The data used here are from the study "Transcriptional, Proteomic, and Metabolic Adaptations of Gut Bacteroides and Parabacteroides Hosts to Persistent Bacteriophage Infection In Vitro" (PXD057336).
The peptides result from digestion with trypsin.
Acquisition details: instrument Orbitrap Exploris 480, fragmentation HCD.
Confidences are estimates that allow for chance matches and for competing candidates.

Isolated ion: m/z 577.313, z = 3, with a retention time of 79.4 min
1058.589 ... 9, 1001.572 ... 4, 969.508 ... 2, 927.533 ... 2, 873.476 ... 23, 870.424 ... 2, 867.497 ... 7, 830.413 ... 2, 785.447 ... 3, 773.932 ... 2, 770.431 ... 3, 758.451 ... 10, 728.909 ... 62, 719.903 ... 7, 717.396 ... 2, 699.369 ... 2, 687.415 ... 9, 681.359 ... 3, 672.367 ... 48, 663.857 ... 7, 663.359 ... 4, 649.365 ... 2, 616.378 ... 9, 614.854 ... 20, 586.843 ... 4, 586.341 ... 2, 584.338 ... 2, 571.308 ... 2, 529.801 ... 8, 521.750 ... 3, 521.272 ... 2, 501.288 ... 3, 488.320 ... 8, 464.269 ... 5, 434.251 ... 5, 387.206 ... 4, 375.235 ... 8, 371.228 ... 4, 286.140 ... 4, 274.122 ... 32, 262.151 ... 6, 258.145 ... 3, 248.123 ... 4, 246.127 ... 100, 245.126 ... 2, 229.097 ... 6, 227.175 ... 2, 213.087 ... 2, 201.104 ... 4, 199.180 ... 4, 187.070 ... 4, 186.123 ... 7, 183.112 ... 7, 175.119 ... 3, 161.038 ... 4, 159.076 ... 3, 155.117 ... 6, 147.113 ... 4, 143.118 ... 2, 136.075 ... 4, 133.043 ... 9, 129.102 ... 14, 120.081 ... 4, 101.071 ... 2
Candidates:
1. C(+57.02)ILN(+0.98)GLGKDAAQIISR (prob. 99%)
Formula: C73H128N22O24S | Intensity explained: 79% | Stretches of unproven order: none
Fragment annotation: y1 +R (175.119), y2 +S (262.151), y3 +I (375.235), y4 +I (488.320), y5 +Q (616.378), y6 +A (687.415), y7 +A (758.451), y8 +D (873.476), y9 +K (1001.572), y9²⁺ (501.288), y10 +G (1058.589), y10²⁺ (529.801), y11²⁺ +L (586.341), y12²⁺ +G (614.854), y13²⁺ +N(+0.98) (672.367), y14²⁺ +L (728.909), y15²⁺ +I (785.447), b2 +C(+57.02)I (274.122), b3 +L (387.206), y2-NH3 (245.126), y13-H2O²⁺ (663.359), y13-NH3²⁺ (663.857), y14-H2O²⁺ (719.903), a1 (133.043), a2 (246.127), precursor-H2O³⁺ (571.308), int. DA-CO (159.076), int. GK (186.123), int. DA (187.070), int. IL-CO (199.180), int. IL (227.175), int. LN(+0.98)G (286.140), imm(Q) (101.071)